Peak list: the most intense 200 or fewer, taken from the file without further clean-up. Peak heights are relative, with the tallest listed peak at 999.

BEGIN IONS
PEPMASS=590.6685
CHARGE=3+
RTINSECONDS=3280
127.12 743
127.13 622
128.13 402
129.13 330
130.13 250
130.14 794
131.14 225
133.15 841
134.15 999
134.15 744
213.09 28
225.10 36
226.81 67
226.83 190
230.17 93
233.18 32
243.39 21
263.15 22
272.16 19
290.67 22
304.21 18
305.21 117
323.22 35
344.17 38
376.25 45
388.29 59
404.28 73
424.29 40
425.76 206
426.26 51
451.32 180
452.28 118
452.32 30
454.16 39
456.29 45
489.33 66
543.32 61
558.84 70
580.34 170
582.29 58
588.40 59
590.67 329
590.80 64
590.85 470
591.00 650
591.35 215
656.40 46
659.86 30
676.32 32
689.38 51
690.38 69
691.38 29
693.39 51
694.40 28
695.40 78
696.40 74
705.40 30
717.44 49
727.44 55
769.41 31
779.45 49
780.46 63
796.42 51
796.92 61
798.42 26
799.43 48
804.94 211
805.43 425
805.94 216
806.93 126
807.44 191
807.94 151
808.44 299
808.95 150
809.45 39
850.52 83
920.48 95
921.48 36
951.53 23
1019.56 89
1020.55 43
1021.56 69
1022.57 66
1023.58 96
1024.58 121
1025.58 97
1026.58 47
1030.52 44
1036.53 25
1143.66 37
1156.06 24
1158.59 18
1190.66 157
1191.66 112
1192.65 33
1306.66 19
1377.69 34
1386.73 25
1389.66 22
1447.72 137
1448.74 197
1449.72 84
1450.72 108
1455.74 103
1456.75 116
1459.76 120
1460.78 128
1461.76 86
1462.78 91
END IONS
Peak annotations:
- y4, 850.52
- y4++, 425.76
- y7 +PQD, 1190.66
- y8++ +Q, 659.86
- b1 +(tmtpro)-F, 452.28
- b2 +Q, 580.34
- b5 +PQD, 920.48
- b7++ +GK(tmtpro), 705.40
- y2-NH3, 344.17
- a1, 424.29
- precursor+++, 590.67
- tag ion, 305.21
- tag reporter, 127.12
- tag reporter, 127.13
- tag reporter, 128.13
- tag reporter, 129.13
- tag reporter, 130.13
- tag reporter, 130.14
- tag reporter, 131.14
- tag reporter, 133.15
- tag reporter, 134.15
- tag reporter, 134.15
- y4++ isotope, 426.26
- precursor+++ isotope, 591.00
- b5 isotope, 921.48
- y7 isotope, 1191.66
Candidate: (tmtpro)-FQPQDGK(tmtpro)WR 0.95
Chemical formula: C69[13C]14H126N18[15N]4O20
Calculated mass: 1768.9870 Da
Backbone bonds with an ion: 4 of 8
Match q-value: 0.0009
Neutral mass: 1768.984 Da
Residues the ladder does not order: P3-D5, G6-K7, W8-R9

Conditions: The proteins were cleaved with trypsin. MS instrument: Orbitrap Fusion Lumos.